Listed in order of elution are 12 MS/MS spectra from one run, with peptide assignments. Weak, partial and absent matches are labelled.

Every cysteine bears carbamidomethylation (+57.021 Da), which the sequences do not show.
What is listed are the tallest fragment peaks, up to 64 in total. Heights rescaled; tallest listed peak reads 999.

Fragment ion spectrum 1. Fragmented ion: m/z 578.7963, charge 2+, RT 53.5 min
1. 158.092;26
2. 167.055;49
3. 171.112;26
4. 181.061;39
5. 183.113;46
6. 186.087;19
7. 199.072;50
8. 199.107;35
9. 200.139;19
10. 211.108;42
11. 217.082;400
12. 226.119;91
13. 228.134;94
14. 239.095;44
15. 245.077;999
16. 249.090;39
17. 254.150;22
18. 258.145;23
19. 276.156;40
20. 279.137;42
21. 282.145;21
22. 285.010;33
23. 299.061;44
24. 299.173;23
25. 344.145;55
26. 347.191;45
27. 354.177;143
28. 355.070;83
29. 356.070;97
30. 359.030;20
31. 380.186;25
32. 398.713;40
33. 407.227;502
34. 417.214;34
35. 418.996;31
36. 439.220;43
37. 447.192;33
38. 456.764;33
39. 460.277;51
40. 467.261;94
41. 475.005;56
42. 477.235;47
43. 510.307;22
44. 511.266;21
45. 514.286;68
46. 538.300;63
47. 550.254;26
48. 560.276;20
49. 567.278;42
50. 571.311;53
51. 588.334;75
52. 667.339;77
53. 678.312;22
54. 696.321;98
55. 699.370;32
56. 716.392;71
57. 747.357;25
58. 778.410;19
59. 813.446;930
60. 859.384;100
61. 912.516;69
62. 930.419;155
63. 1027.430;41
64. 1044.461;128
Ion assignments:
276.156: y2
347.191: y3
460.277: y4
588.334: y5
716.392: y6
813.446: y7
407.227: y7(2+)
912.516: y8
456.764: y8(2+)
245.077: b2
344.145: b3
258.145: y2-H2O
571.311: y5-NH3
699.370: y6-NH3
398.713: y7-NH3(2+)
217.082: a2
226.119: int PQ
354.177: int PQQ
467.261: int PQQI
538.300: int PQQIA
667.339: int PQQIAE
Best candidate: DEVPQQIAEK
Chance of being right: 0.99
Mass error: +0.8 ppm; Backbone bonds with an ion: 7 of 9; Cleavage: one end was not made by the enzyme; Stretches of unproven order: D1-E2, E9-K10

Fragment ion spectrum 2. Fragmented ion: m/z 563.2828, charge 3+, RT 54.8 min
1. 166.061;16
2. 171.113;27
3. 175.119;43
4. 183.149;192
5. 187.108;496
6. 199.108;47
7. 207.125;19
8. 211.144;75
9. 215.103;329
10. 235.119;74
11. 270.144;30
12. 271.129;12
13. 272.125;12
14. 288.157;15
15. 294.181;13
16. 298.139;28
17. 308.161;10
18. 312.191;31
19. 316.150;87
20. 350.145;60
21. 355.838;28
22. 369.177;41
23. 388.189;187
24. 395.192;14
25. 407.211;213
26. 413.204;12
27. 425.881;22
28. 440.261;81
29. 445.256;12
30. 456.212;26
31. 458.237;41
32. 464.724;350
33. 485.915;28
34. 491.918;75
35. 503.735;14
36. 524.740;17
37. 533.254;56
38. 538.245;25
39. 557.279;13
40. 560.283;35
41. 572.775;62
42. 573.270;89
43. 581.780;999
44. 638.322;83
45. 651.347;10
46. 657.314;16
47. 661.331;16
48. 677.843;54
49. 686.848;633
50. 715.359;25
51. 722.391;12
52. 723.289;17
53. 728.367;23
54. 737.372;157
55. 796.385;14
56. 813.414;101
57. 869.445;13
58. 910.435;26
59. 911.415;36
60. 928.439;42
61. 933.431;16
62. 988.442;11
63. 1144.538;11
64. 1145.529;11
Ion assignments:
175.119: y1
440.261: y4
813.414: y7
407.211: y7(2+)
928.439: y8
464.724: y8(2+)
533.254: y9(2+)
581.780: y10(2+)
638.322: y11(2+)
686.848: y12(2+)
458.237: y12(3+)
737.372: y13(2+)
491.918: y13(3+)
215.103: b2
316.150: b3
413.204: b4
796.385: y7-NH3
911.415: y8-NH3
456.212: y8-NH3(2+)
524.740: y9-NH3(2+)
1145.529: y10-NH3
573.270: y10-NH3(2+)
728.367: y13-H2O(2+)
298.139: b3-H2O
395.192: b4-H2O
187.108: a2
288.157: a3
557.279: prec-H2O(3+)
171.113: int TP-CO
183.149: int PI-CO
199.108: int TP
207.125: int PH-CO
211.144: int PI
235.119: int PH
294.181: int TPI-H2O
312.191: int TPI
350.145: int PHN(deam)
445.256: int PIPH
560.283: int PIPHN(deam)
Best candidate: DVTPIPHN(deam)GCRPPAR
Chance of being right: 0.99
Mass error: +0.3 ppm; Backbone bonds with an ion: 9 of 14; Stretches of unproven order: D1-V2, G9-R11, P12-A14

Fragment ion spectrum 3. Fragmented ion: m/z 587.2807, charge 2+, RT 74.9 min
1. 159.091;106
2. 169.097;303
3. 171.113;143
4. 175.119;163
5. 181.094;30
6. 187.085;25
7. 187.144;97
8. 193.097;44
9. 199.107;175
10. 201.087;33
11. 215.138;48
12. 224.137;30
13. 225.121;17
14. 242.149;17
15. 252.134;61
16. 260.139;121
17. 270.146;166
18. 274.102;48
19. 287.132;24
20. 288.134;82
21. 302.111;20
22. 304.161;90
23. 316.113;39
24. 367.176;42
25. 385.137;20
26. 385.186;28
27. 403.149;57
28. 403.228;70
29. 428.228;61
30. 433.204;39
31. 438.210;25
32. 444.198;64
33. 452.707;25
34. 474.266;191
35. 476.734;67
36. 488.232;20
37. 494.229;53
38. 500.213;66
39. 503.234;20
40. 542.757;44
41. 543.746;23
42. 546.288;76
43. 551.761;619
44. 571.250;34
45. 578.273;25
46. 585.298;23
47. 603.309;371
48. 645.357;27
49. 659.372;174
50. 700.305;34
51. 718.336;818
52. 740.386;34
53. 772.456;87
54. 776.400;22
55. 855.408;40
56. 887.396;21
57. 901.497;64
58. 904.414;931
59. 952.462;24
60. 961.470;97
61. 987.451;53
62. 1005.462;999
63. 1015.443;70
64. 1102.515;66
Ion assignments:
175.119: y1
304.161: y2
403.228: y3
474.266: y4
603.309: y5
718.336: y6
904.414: y7
452.707: y7(2+)
1005.462: y8
503.234: y8(2+)
1102.515: y9
551.761: y9(2+)
169.097: b2
270.146: b3
571.250: b5
287.132: y2-NH3
585.298: y5-H2O
887.396: y7-NH3
444.198: y7-NH3(2+)
987.451: y8-H2O
494.229: y8-H2O(2+)
542.757: y9-H2O(2+)
252.134: b3-H2O
438.210: b4-H2O
242.149: a3
578.273: prec-H2O(2+)
171.113: int AV
199.107: int PT
201.087: int EA
260.139: int TW-CO
288.134: int TW
302.111: int WD
316.113: int DEA
367.176: int PTW-H2O
385.186: int PTW
500.213: int PTWD
159.091: imm W
Best candidate: APTWDEAVER
Chance of being right: 0.99
Mass error: +0.5 ppm; Backbone bonds with an ion: 9 of 9; Cleavage: one end was not made by the enzyme; Stretches of unproven order: none

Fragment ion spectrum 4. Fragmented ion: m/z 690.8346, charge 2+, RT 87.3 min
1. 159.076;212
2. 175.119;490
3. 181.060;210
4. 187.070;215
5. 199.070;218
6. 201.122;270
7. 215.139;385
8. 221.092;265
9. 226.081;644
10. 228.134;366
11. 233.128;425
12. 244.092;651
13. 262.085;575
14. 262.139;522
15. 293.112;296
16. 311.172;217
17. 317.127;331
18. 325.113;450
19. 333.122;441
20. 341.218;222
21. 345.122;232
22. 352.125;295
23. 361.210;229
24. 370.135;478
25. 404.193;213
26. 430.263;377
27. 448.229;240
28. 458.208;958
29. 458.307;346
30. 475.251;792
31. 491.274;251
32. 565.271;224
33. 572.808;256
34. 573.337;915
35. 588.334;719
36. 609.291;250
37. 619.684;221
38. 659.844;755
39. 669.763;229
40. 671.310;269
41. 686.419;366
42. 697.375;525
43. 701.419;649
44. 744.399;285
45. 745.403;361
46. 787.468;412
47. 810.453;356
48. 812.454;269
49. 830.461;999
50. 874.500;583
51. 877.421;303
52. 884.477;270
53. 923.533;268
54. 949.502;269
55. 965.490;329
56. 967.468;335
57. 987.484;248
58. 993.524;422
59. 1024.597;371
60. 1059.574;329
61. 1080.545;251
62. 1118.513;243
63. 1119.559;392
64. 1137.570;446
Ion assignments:
262.139: y2
361.210: y3
475.251: y4
588.334: y5
701.419: y6
830.461: y7
993.524: y8
1137.570: y10
244.092: b2
812.454: y7-H2O
1119.559: y10-H2O
226.081: b2-H2O
370.135: b4-H2O
341.218: int LIN
Best candidate: ENGSYELINVDK
Chance of being right: 0.99
Mass error: -1.6 ppm; Backbone bonds with an ion: 8 of 11; Cleavage: one end was not made by the enzyme; Stretches of unproven order: E1-N2, G3-S4, D11-K12

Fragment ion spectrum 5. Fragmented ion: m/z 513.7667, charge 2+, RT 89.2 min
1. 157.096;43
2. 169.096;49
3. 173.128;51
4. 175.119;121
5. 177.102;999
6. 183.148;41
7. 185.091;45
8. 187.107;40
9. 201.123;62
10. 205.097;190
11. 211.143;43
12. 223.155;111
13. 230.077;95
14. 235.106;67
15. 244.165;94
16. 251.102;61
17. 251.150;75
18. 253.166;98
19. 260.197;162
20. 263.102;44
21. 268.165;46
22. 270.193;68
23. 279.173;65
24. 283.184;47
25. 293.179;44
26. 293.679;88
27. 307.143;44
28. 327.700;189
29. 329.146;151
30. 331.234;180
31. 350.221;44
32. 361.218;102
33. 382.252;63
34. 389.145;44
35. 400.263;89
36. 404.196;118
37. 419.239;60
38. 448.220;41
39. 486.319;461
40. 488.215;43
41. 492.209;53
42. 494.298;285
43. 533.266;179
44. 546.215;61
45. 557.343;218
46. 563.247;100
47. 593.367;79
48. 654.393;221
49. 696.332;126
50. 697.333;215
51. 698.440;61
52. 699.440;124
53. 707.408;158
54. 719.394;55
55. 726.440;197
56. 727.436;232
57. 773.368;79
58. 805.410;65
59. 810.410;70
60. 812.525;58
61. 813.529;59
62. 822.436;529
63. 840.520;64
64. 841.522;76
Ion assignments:
260.197: y2
331.234: y3
494.298: y4
593.367: y5
707.408: y6
822.436: y7
205.097: b2
805.410: y7-NH3
177.102: a2
329.146: int DNV
448.220: int NVYA
492.209: int DNVY
Best candidate: GFDNVYALK
Chance of being right: 0.99
Mass error: +0.6 ppm; Backbone bonds with an ion: 6 of 8; Cleavage: one end was not made by the enzyme; Stretches of unproven order: G1-F2, L8-K9

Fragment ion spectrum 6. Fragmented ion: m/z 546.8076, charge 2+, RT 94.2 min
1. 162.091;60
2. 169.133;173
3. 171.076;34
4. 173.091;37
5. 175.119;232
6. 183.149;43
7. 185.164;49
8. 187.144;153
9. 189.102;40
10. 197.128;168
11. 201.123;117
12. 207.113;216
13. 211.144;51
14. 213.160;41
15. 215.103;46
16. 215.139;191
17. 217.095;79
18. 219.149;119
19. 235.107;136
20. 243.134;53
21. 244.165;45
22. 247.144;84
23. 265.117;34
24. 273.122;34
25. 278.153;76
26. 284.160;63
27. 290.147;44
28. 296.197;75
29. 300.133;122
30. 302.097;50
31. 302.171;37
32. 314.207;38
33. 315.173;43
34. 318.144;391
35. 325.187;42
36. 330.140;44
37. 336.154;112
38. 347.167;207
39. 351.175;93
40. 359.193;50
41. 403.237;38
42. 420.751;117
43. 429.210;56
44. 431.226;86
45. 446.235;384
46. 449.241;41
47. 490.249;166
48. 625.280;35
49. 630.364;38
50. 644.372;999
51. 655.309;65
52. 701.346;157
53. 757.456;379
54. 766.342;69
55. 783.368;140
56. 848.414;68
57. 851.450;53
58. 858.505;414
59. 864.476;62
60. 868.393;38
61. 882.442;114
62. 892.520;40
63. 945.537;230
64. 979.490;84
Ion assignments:
175.119: y1
290.147: y2
347.167: y3
446.235: y4
644.372: y6
757.456: y7
858.505: y8
945.537: y9
235.107: b2
336.154: b3
449.241: b4
273.122: y2-NH3
330.140: y3-NH3
429.210: y4-NH3
420.751: y8-H2O(2+)
217.095: b2-H2O
318.144: b3-H2O
431.226: b4-H2O
207.113: a2
185.164: int LV-CO
187.144: int TL-CO
197.128: int TL-H2O
213.160: int LV
215.139: int TL
284.160: int STL-H2O
296.197: int TLV-H2O
302.171: int STL
314.207: int TLV
Best candidate: FSTLVVVGDR
Chance of being right: 0.99
Mass error: +2.9 ppm; Backbone bonds with an ion: 8 of 9; Cleavage: one end was not made by the enzyme; Stretches of unproven order: none

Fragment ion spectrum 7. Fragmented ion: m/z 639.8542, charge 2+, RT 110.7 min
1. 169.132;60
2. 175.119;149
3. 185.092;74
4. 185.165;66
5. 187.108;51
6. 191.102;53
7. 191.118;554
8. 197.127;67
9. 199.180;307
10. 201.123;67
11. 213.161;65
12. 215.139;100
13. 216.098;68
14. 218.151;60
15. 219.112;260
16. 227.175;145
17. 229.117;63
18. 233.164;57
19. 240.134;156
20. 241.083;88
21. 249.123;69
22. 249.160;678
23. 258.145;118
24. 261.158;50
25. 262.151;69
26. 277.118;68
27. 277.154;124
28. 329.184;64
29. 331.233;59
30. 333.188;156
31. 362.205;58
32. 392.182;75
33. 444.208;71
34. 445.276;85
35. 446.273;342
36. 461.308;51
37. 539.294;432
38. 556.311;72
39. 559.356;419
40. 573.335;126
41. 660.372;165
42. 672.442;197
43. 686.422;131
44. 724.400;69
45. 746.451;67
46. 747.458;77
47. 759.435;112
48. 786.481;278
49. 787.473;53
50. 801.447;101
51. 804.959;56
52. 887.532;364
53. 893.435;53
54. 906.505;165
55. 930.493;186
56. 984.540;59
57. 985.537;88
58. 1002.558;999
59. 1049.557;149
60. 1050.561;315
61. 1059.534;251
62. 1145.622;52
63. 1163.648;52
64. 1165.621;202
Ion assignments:
175.119: y1
262.151: y2
333.188: y3
446.273: y4
559.356: y5
672.442: y6
786.481: y7
887.532: y8
1002.558: y9
1165.621: y10
277.154: b2
392.182: b3
984.540: y9-H2O
985.537: y9-NH3
249.160: a2
199.180: int LI-CO
216.098: int TN
227.175: int LI
329.184: int TNL
444.208: int DTNL
Best candidate: LYDTNLILASR
Chance of being right: 0.99
Mass error: -3.2 ppm; Backbone bonds with an ion: 10 of 10; Cleavage: one end was not made by the enzyme; Stretches of unproven order: none

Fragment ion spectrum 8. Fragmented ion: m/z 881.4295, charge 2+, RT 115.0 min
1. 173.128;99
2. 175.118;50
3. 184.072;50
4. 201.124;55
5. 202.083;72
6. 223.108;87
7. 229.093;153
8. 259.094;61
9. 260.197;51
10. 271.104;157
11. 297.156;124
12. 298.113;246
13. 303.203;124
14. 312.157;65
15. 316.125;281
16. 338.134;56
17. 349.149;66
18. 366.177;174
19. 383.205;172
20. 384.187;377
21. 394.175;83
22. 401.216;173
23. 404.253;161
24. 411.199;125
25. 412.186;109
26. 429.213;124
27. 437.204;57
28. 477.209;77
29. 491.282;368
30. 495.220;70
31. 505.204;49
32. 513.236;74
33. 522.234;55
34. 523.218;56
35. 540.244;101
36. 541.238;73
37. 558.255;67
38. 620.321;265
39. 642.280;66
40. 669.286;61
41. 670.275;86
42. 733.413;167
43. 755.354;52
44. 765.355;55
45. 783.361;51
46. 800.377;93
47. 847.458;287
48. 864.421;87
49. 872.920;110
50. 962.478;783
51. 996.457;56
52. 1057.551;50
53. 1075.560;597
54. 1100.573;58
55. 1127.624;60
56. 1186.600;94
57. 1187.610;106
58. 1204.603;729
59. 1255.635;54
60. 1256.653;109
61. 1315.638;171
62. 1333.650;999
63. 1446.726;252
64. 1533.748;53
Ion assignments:
303.203: y3
404.253: y4
491.282: y5
620.321: y6
733.413: y7
847.458: y8
962.478: y9
1075.560: y10
1204.603: y11
1333.650: y12
1446.726: y13
1533.748: y14
229.093: b3
316.125: b4
429.213: b5
558.255: b6
800.377: b8
1057.551: y10-H2O
1186.600: y11-H2O
1315.638: y12-H2O
298.113: b4-H2O
411.199: b5-H2O
412.186: b5-NH3
540.244: b6-H2O
669.286: b7-H2O
670.275: b7-NH3
783.361: b8-NH3
401.216: a5
872.920: prec-NH3(2+)
173.128: int SL-CO
184.072: int NS-H2O
201.124: int SL
202.083: int NS
259.094: int EE
1187.610: y11-H2O 13C
Best candidate: GGNSLEELDNLESTGVK
Chance of being right: 0.99
Mass error: +0.9 ppm; Backbone bonds with an ion: 12 of 16; Cleavage: one end was not made by the enzyme; Stretches of unproven order: G1-N3, G15-K17

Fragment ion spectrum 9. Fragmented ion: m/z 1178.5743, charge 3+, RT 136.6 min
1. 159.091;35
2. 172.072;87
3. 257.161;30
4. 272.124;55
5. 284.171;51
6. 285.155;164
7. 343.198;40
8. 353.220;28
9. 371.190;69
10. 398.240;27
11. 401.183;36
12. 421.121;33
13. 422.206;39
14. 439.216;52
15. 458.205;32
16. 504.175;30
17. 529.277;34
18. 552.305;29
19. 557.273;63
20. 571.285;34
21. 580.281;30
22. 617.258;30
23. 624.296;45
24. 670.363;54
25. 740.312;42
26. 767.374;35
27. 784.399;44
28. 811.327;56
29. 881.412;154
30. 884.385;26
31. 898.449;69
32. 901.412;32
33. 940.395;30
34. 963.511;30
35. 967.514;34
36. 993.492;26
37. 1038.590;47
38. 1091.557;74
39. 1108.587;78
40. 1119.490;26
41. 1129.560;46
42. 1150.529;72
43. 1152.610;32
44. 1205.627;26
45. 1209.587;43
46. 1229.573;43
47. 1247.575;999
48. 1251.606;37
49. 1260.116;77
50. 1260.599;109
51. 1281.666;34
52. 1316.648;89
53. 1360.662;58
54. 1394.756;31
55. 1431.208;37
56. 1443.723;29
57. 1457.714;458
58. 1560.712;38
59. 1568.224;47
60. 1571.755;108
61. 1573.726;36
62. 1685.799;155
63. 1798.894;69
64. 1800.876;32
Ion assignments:
284.171: y2
967.514: y9
1205.627: y11
1443.723: y13
1129.560: y21(2+)
1209.587: y22(2+)
1260.116: y23(2+)
1316.648: y24(2+)
1568.224: y28(2+)
172.072: b2
285.155: b3
398.240: b4
901.412: b8
1251.606: y23-NH3(2+)
884.385: b8-NH3
257.161: a3
Best candidate: GNLIDCDILTCGDDIAIVMTHTHGVDAELVHK picked at isotope +1
Chance of being right: 0.90
Backbone bonds with an ion: 11 of 31; Stretches of unproven order: G1-N2, D5-I8, G12-M19, T20-H21, T22-H23, G24-V30, H31-K32

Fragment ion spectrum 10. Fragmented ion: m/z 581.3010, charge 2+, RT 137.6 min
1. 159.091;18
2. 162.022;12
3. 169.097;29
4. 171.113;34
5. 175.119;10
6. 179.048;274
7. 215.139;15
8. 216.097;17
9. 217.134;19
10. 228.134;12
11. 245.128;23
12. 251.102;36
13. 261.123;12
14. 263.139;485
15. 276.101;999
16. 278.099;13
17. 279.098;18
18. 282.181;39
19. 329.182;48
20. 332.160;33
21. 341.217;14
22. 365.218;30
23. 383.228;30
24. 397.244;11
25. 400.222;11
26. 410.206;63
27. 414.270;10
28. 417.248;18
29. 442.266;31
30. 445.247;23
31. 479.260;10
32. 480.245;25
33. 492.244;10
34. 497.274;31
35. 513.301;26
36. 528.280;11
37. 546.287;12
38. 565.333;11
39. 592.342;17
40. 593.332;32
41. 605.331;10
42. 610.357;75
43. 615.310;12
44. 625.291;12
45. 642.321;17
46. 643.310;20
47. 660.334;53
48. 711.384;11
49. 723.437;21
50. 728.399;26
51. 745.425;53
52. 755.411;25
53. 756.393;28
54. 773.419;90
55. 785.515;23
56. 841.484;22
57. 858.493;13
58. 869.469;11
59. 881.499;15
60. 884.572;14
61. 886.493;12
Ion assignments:
179.048: y1
276.101: y2
261.123: b2
332.160: b3
445.247: b4
546.287: b5
660.334: b6
773.419: b7
528.280: b5-H2O
642.321: b6-H2O
643.310: b6-NH3
755.411: b7-H2O
756.393: b7-NH3
869.469: b8-NH3
417.248: a4
745.425: a7
169.097: int PA
215.139: int LT
216.097: int TN
228.134: int NL
282.181: int PAL
329.182: int LTN
341.217: int NLI
383.228: int PALT
400.222: int ALTN
442.266: int LTNL
497.274: int PALTN
610.357: int PALTNL
Best candidate: YPALTNLIPC
Chance of being right: 0.99
Mass error: -2.2 ppm; Backbone bonds with an ion: 8 of 9; Cleavage: one end was not made by the enzyme; Stretches of unproven order: Y1-P2

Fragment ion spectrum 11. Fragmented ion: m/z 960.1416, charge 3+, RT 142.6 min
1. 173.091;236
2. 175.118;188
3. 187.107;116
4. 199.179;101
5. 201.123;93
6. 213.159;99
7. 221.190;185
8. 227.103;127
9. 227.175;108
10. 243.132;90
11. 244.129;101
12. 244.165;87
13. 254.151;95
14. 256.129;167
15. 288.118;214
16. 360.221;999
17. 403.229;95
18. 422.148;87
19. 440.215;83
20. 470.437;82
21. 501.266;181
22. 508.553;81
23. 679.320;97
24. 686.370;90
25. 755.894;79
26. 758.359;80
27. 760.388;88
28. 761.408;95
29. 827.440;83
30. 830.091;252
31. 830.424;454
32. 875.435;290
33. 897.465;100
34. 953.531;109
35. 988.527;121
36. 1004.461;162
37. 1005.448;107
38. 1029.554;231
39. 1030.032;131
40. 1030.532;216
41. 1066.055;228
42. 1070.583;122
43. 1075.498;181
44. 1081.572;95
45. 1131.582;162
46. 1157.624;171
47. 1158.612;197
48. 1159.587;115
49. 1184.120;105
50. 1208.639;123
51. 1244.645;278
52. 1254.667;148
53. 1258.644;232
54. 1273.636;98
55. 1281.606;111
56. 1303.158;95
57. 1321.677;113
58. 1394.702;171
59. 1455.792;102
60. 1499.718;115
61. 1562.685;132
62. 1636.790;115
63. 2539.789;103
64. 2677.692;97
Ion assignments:
175.118: y1
1254.667: y10
1499.718: y13
1636.790: y14
875.435: y15(2+)
988.527: y17(2+)
1131.582: y20(2+)
1244.645: y22(2+)
173.091: b2
1394.702: y25-NH3(2+)
256.129: b3-H2O
288.118: int ETG
Best candidate: ATTDPETGQILIHGMGELHLEIMVDR picked at isotope +2
Chance of being right: 0.65
Other contenders: ATTDPETGQ(deam)ILIHGMGELHLEIMVDR picked at isotope +1, 0.25; IIYSALEVASVGLTEEQAEDEDIEVR, 0.05

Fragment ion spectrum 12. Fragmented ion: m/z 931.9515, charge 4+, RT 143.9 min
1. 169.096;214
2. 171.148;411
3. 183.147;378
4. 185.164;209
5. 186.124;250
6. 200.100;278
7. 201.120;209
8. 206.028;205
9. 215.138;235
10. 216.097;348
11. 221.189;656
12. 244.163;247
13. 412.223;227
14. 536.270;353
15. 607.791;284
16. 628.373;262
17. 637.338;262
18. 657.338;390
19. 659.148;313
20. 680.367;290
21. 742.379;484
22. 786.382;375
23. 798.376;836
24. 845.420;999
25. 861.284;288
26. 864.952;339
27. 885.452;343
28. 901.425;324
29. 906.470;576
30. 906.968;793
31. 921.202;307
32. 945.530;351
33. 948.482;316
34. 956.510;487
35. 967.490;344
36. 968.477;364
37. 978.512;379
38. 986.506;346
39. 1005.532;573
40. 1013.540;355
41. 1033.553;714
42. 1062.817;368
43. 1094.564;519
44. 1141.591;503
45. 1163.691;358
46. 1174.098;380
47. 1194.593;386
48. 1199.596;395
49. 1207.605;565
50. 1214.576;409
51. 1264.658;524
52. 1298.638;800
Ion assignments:
845.420: y7
1298.638: y11
742.379: y13(2+)
906.968: y16(2+)
956.510: y17(2+)
1094.564: y19(2+)
657.338: b6
786.382: b7
885.452: b8
1214.576: b11
171.148: a2
Best candidate: VVSEIEEVEEAYCYLVSQ(deam)IGKPINEPQVCDVK
Chance of being right: 0.60
Other contenders: VVSEIEEVEEAYCYLVSQIGKPINEPQVCDVK picked at isotope +1, 0.20
The 1 Da shift has two readings: isotope or deamidation.

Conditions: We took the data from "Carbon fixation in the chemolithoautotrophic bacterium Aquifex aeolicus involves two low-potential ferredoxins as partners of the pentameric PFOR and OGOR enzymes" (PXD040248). Sample organism: Aquifex aeolicus. Sample conditions: strain: VF5; material: cells; medium: SME mineral medium with thiosulfate under H2/CO2; time: late exponential phase; extract: total protein extract (5% SDS), S-Trap digestion. The digestion used trypsin. The fragmentation method was HCD, and the measurements were made on Q Exactive.